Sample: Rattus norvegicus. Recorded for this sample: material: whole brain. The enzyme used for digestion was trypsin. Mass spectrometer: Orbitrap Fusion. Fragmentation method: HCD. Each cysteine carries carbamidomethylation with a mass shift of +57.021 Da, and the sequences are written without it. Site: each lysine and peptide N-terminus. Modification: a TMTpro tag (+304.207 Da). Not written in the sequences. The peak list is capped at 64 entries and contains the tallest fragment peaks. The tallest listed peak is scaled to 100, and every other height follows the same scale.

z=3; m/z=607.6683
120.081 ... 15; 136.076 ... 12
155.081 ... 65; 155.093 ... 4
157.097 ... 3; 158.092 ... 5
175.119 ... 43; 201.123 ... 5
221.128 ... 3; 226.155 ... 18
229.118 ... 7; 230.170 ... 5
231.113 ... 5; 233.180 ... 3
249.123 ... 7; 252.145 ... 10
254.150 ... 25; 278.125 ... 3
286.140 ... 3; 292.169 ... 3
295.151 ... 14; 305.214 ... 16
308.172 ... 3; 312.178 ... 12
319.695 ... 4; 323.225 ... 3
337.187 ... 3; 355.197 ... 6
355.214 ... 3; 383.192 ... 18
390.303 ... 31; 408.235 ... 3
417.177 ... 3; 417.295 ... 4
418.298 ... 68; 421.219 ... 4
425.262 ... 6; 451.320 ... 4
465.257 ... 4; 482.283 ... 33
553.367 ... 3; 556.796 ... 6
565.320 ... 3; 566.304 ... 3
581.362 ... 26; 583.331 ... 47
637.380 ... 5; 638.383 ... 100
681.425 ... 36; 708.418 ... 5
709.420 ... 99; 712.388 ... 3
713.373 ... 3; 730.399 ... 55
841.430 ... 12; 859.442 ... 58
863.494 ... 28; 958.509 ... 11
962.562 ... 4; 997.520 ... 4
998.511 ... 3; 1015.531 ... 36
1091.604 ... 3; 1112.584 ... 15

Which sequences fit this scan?
IYGAPGVEFTGLHR 99%

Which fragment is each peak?
immonium F 120.081, immonium Y 136.076, int. PG 155.081, int. GV 157.097, y1-NH3 158.092, y1 175.119, int. VE-CO 201.123, int. FT-CO 221.128, int. VE 229.118, int. FT-H2O 231.113, int. FT 249.123, int. PGV 254.150, int. GVE 286.140, y5++ 292.169, y2-NH3 295.151, cleaved tag 305.214, int. GLH 308.172, y2 312.178, int. PGVE 383.192, a1 390.303, y3-NH3 408.235, b1 418.298, y7-H2O++ 421.219, y3 425.262, y4-NH3 465.257, y4 482.283, a2 553.367, y10++ 556.796, y5-H2O 565.320, y5-NH3 566.304, b2 581.362, y5 583.331, b3 638.383, a4 681.425, b4 709.420, y6-H2O 712.388, y6-NH3 713.373, y6 730.399, y7-H2O 841.430, y7 859.442, b6 863.494, y8 958.509, b7 962.562, y9-H2O 997.520, y9-NH3 998.511, y9 1015.531, b8 1091.604, y10 1112.584

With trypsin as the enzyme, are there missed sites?
No.

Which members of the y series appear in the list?
y1, y2, y3, y4, y5, y6, y7, y8, y9 and y10.